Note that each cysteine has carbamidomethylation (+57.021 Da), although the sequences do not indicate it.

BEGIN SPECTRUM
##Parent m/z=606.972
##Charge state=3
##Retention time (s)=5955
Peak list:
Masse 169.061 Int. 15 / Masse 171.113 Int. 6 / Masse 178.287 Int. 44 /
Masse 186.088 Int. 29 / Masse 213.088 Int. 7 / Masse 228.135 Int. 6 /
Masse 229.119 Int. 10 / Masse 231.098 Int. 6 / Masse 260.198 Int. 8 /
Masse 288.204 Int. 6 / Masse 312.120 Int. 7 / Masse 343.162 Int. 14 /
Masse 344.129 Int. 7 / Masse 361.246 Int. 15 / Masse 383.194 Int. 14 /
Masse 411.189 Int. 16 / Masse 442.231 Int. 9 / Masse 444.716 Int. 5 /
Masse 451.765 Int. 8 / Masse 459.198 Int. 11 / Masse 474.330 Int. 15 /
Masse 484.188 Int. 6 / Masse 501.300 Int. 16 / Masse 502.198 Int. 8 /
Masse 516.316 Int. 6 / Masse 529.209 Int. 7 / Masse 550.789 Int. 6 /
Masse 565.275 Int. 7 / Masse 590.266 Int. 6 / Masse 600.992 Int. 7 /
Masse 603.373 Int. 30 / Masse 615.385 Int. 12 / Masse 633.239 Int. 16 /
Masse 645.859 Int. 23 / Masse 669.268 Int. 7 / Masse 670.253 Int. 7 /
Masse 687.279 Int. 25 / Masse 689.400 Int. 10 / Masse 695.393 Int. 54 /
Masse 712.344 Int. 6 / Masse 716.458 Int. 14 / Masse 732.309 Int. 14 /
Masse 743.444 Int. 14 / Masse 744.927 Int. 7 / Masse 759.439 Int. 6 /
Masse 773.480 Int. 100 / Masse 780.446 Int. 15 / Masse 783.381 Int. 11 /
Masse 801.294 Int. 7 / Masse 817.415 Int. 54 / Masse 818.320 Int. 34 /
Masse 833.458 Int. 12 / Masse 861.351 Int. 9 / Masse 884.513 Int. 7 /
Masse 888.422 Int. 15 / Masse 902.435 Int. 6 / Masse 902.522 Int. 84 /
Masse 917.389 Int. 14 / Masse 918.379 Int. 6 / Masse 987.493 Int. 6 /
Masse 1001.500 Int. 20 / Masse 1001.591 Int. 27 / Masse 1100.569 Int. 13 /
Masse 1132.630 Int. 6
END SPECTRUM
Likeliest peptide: ANPDMSAMVEGIELTLK
Match confidence: high
Chemical formula: C77H131N19O27S2 | Monoisotopic mass: 1817.8903 Da | Share of listed intensity explained: 60% | Organism: Escherichia coli
Interpreted peaks:
b2-17	169.061
int. GI	171.113
b2	186.088
int. PD	213.088
int. VE	229.119
y2	260.198
int. PDM	344.129
y3	361.246
y8^2+	451.765
y4	474.330
y9^2+	501.300
int. PDMSA	502.198
b5	529.209
y5	603.373
int. PDMSAM	633.239
y12^2+	645.859
b7-18	669.268
b7-17	670.253
b7	687.279
y6	716.458
y7	773.480
b8-17	801.294
y15^2+	817.415
b8	818.320
y8-18	884.513
y8	902.522
b9	917.389
y9	1001.591
y10	1132.630

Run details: Origin (species): Escherichia coli. The sample: fraction: peptide SEC fraction 10. The protein sample was treated with trypsin for digestion. Spectra were recorded on Orbitrap Fusion Lumos using HCD fragmentation.